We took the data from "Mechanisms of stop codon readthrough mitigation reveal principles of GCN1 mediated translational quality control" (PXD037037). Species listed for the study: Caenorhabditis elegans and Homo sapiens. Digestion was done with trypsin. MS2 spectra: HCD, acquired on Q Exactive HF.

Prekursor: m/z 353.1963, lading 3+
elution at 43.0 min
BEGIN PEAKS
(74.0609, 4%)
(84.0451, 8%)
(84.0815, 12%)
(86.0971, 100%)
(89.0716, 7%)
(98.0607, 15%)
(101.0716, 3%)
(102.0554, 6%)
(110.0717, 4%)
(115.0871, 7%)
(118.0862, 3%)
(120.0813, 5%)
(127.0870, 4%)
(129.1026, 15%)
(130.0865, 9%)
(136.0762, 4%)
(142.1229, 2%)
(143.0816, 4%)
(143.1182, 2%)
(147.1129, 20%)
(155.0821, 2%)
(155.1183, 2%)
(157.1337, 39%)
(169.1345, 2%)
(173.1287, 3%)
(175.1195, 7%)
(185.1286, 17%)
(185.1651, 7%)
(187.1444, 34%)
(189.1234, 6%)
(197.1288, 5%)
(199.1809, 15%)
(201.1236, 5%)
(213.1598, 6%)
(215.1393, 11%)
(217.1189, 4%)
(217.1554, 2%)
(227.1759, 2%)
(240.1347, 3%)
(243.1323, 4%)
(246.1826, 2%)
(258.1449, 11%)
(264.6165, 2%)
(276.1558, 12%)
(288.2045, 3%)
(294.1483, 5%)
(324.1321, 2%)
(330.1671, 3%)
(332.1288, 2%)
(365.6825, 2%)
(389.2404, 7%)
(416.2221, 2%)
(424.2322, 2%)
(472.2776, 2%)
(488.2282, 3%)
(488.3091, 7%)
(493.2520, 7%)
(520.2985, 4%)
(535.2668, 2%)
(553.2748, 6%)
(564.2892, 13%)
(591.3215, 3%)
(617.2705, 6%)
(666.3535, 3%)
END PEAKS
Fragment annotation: 147.1129 -> y1 +K, 74.0609 -> y1^2, 294.1483 -> y2 +M[+15.9949], 488.2282 -> y4 +GH, 617.2705 -> y5 +E, 365.6825 -> y6^2 +L, 227.1759 -> b2 +LL, 129.1026 -> y1-18, 130.0865 -> y1-17, 424.2322 -> y4-64, 553.2748 -> y5-64, 666.3535 -> y6-64, 199.1809 -> a2, 324.1321 -> int EGH, 84.0451 -> imm. E-18, 84.0815 -> imm. K-17, 86.0971 -> imm. L/I, 102.0554 -> imm. E, 110.0717 -> imm. H
Rank 1: LLTLEGHM[+15.9949]K [99%]
Mods: oxidation on M8
Calculated mass: 1056.5638 Da
Error: +3.1 ppm
Explained intensity: 43%
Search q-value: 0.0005
Neutral mass: 1056.567 Da
Residues whose order the peaks leave open: G6-H7